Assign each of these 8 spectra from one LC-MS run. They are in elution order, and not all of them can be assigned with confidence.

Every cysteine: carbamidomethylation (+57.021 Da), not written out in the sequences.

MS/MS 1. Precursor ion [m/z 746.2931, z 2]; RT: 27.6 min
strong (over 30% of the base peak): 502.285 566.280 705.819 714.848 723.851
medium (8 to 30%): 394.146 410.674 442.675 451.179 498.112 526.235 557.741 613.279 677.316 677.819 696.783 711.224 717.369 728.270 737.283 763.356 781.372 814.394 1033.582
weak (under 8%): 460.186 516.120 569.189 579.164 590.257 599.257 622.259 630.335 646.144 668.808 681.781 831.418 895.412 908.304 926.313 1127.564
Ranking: {"DDENVNSQPFM(ox)R, carrying an aluminium ion in place of three protons (+23.958 Da) at an undetermined site": "less likely"}
Fragment annotation: y4 (566.280) | y4-CH4SO (502.285) | precursor-H2O^2 (737.283) | y6 (781.372) | y6-CH4SO (717.369) | y5-NH3 (677.316) | b6 (711.224) | b4 (498.112) | y6-H2O (763.356) | y7 (895.412) | b5-H2O (579.164) | y7-CH4SO (831.418) | b8-H2O (908.304) | b8 (926.313)

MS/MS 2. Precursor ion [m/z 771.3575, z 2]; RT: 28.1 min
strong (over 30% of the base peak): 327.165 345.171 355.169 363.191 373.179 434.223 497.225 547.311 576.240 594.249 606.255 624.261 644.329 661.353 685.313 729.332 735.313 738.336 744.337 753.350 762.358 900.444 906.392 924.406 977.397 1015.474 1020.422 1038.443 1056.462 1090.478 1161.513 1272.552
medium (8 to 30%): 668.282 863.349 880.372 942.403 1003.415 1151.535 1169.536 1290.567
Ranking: {"ESGVINEQNLAESK with an aluminium ion in place of three protons (+23.958 Da); the site is not settled": "about even", "ESGVINEQNIAESK plus an aluminium ion in place of three protons (+23.958 Da), site not determined": "about even"}
Fragment annotation (first sequence): y3-H2O (345.171) | y4 (434.223) | y3 (363.191) | y6 (661.353) | y6-NH3 (644.329) | y9-H2O (1038.443) | y8-H2O (924.406) | precursor-H2O^2 (762.358) | b11-H2O (1161.513) | b10-H2O (1090.478) | y9 (1056.462) | b4 (373.179) | y5 (547.311) | b9-H2O (977.397) | b12-H2O (1290.567) | y8 (942.403) | y10 (1169.536) | b8-H2O (863.349) | y10-H2O (1151.535)

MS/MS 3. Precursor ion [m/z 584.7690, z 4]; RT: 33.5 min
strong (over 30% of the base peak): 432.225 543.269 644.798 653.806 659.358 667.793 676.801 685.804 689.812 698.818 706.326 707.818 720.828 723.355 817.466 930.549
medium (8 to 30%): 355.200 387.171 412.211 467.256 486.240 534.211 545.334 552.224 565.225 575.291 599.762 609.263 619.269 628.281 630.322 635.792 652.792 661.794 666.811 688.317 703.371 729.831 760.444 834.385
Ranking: {"MPSAVGYQPTLSTEM(ox)GTLQER plus an aluminium ion in place of three protons (+23.958 Da), site not determined": "about even"}
Fragment annotation: b7 (706.326) | y3 (432.225) | b5 (486.240) | b8 (834.385) | b7-H2O (688.317) | y6 (703.371) | y11^2 (652.792) | b4 (387.171) | internal-PSAV (355.200)

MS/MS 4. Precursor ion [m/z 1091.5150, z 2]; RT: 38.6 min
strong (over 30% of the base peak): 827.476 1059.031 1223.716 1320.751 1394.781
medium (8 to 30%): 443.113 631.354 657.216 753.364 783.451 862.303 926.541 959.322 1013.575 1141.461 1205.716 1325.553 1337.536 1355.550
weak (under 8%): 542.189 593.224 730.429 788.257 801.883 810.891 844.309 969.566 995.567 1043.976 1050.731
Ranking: {"GM(ox)DVVDMGNPLSVPVGGATLGR + an aluminium ion in place of three protons (+23.958 Da) (site open)": "about even"}
Fragment annotation: y9 (827.476) | y13 (1223.716) | y15 (1394.781) | y10 (926.541) | y13-H2O (1205.716) | b6 (657.216) | b9 (959.322) | b13 (1355.550) | y11 (1013.575) | y7 (631.354) | y11-H2O (995.567) | b7 (788.257) | y8 (730.429) | b5 (542.189)

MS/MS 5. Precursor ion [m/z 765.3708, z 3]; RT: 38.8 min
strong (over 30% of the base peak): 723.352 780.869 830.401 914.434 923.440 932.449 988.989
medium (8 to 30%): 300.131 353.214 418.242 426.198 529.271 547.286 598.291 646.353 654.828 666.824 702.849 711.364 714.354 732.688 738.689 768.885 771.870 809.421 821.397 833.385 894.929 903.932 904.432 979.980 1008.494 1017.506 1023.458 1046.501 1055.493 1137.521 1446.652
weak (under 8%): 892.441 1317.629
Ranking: {"ESTLGFVDLLRDDYVEKDR, carrying an aluminium ion in place of three protons (+23.958 Da) at an undetermined site": "highly likely"}
Fragment annotation: y15^2 (932.449) | y15-H2O^2 (923.440) | y12^2 (780.869) | y16^2 (988.989) | y13^2 (830.401) | y3 (418.242) | y14^2 isotope (904.432) | y4 (547.286) | y12-H2O^2 (771.870) | y6 (809.421) | y11^2 (711.364) | y13-H2O^2 (821.397) | y14-H2O^2 (894.929) | y10^2 (654.828) | y5 (646.353) | y16-H2O^2 (979.980) | y14^2 (903.932) | y4-H2O (529.271) | y9^2 (598.291)

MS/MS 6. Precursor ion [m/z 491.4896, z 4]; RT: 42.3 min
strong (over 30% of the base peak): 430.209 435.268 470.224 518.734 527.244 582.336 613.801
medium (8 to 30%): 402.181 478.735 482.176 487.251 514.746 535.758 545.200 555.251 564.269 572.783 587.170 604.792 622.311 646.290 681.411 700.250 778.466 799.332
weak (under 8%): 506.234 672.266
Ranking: {"EGNFDLVGNNTPVFFIR and an aluminium ion in place of three protons (+23.958 Da), position not fixed by the fragments": "about even"}
Fragment annotation: y4 (582.336) | y3 (435.268) | y6 (778.466) | b6 (700.250) | y5 (681.411) | b5 (587.170) | b7 (799.332)

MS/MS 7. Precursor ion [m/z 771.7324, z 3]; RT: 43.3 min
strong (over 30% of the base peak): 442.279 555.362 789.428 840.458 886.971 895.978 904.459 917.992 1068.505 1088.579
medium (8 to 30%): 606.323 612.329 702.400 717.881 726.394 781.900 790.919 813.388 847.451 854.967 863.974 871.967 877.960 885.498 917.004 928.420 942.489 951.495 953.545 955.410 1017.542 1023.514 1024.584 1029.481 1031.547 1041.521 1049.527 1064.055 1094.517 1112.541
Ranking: unassigned

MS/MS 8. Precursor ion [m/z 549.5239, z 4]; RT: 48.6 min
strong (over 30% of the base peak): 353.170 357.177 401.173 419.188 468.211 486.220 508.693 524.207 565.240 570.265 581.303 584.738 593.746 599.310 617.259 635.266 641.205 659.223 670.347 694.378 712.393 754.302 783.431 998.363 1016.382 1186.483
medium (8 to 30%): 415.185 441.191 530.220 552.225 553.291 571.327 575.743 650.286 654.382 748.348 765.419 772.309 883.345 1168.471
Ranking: {"ELQDIIAILGLDELSEEDR plus an aluminium ion in place of three protons (+23.958 Da), site not determined": "highly likely"}
Fragment annotation: y5 (659.223) | b7 (783.431) | b4-H2O (468.211) | y8 (1016.382) | y10^2 (593.746) | b5 (599.310) | y5-H2O (641.205) | b4 (486.220) | y3 (419.188) | y8^2 (508.693) | b5-H2O (581.303) | b6 (712.393) | y10-H2O^2 (584.738) | y3-H2O (401.173) | y10 (1186.483) | b6-H2O (694.378) | internal-LQD (357.177) | y9^2 (565.240) | y6-H2O (754.302) | y8-H2O (998.363) | b7-H2O (765.419) | y10-H2O (1168.471) | y7-H2O (883.345) | internal-GLDE (415.185) | y11^2 (650.286) | y6 (772.309)

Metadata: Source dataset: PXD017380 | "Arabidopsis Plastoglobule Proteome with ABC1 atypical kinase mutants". The biological material was derived from Arabidopsis thaliana. Sample details: strain: Col-0; time: 2.5 weeks growth; medium: soil, 16 hour photoperiod. Enzymatic digestion was performed using trypsin. MS instrument: Q Exactive.